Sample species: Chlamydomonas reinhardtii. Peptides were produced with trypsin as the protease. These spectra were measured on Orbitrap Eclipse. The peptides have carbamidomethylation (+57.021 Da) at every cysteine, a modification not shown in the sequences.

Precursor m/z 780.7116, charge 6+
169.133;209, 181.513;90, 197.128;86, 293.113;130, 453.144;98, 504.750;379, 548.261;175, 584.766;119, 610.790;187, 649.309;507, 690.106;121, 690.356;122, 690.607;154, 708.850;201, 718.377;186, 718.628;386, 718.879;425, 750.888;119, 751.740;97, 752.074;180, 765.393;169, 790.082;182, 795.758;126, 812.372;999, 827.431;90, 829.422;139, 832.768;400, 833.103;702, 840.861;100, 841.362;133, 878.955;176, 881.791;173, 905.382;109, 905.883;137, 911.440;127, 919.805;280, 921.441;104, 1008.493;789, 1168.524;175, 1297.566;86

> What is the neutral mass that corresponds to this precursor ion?
Neutral mass = 6 × (m/z − 1.00728) = 4678.226 Da.

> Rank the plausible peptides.
DSKPNELHPAMPVLQVKPVTADQFNLEGYYECPVYTNMQR (99%)

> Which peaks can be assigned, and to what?
548.261 [y4]; 649.309 [y5]; 812.372 [y6]; 911.440 [y7]; 1008.493 [y8]; 504.750 [y8^2]; 1168.524 [y9]; 584.766 [y9^2]; 1297.566 [y10]; 840.861 [y13^2]; 905.382 [y14^2]; 921.441 [b8]; 610.790 [b11^2]; 708.850 [b13^2]; 765.393 [b14^2]; 829.422 [b15^2]; 878.955 [b16^2]; 751.740 [b21^3]; 790.082 [b22^3]; 832.768 [b23^3]; 881.791 [b24^3]; 919.805 [b25^3]; 169.133 [internal PV-CO]; 197.128 [internal PV]; 293.113 [internal YE]; 453.144 [internal YEC]; 752.074 [b21^3 isotope]; 833.103 [b23^3 isotope]; 841.362 [y13^2 isotope]; 905.883 [y14^2 isotope]

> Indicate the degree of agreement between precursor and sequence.
Calc. m/z 780.7122, error -0.8 ppm.